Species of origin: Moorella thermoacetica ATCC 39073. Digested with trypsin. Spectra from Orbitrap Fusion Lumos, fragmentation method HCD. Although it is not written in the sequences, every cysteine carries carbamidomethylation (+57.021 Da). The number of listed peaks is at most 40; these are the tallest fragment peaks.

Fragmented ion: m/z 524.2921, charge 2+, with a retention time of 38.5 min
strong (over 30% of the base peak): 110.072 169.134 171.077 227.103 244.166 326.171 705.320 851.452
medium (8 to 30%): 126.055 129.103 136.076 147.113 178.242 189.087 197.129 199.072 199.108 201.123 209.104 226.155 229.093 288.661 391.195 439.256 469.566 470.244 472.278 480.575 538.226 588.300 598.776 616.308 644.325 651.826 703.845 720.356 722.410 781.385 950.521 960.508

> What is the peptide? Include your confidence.
PVEYVIEAK, probability 99%

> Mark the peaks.
147.113: y1, 722.410: y6, 851.452: y7, 950.521: y8, 197.129: b2, 326.171: b3, 588.300: b5, 129.103: y1-H2O, 201.123: y2-NH3, 169.134: a2, 136.076: imm(Y)

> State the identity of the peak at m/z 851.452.
What appears at m/z 851.452 is y7, namely the last 7 residues (EYVIEAK), charge 1+.

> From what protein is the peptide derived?
DNA ligase (ligA, Q2RGY0), residues 107 to 115 (not unique: other genes encoding it, 1).